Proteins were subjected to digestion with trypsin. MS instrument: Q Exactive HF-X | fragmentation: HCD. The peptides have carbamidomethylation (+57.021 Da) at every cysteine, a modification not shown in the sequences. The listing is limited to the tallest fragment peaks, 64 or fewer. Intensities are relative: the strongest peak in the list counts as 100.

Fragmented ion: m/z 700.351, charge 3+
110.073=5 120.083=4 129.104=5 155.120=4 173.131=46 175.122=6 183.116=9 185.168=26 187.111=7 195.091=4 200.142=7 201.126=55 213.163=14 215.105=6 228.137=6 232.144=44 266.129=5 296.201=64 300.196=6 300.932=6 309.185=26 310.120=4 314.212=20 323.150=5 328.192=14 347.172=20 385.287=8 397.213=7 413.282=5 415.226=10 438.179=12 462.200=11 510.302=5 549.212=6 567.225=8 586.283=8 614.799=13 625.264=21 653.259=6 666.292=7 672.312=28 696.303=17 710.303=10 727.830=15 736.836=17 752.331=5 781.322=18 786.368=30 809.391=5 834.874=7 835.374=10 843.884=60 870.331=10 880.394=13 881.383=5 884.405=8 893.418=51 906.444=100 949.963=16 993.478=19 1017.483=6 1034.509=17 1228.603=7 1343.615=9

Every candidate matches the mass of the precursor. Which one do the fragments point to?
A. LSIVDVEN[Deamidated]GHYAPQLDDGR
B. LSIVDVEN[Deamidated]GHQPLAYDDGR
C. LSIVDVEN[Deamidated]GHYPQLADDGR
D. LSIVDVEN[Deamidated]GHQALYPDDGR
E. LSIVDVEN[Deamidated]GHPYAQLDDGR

It's B: LSIVDVEN[Deamidated]GHQPLAYDDGR. Totals of matched b and y ions: 19 for A, 22 for B, 19 for C, 19 for D and 18 for E.

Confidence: 0.99
Fragment ions: imm H (110.073), a2 (173.131), y1 (175.122), b2-H2O (183.116), int IV-CO (185.168), int VD-CO (187.111), int GH (195.091), b2 (201.126), int IV (213.163), int VD (215.105), y2 (232.144), int HQ (266.129), b3-H2O (296.201), int SIV (300.196), int N[Deamidated]GH (310.120), b3 (314.212), int GHQ (323.150), int IVD (328.192), y3 (347.172), a4 (385.287), b4 (413.282), int SIVD (415.226), int N[Deamidated]GHQ (438.179), y4 (462.200), b5-H2O (510.302), y10^2 (586.283), y11^2 (614.799), y5 (625.264), y12^2 (672.312), y6 (696.303), y13-H2O^2 (727.830), y13^2 (736.836), y14^2 (786.368), y7 (809.391), y15-H2O^2 (834.874), y15-NH3^2 (835.374), y15^2 (843.884), y16-H2O^2 (884.405), y16^2 (893.418), y8 (906.444), y17^2 (949.963), y18^2 (993.478), y9-NH3 (1017.483), y9 (1034.509), y12 (1343.615)